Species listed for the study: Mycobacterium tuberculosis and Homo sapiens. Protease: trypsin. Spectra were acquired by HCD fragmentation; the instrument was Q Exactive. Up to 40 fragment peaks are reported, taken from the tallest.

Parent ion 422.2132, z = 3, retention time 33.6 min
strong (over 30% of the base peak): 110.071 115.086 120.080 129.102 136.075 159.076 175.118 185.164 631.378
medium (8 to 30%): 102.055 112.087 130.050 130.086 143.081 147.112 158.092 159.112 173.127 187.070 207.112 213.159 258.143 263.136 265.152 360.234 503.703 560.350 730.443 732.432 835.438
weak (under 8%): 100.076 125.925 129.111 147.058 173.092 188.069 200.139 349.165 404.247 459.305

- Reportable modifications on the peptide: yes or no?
  The answer is no.

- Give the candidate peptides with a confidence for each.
  AATGECTATVGKR
Match probability: 99%

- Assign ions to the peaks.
  175.118 [y1]; 115.086 [a2]; 560.350 [y5]; 360.234 [y3]; 835.438 [y8]; 143.081 [b2]; 158.092 [y1-NH3]; 102.055 [imm E]; 112.087 [imm R-NH3]; 732.432 [y7]; 258.143 [int TVG]; 459.305 [y4]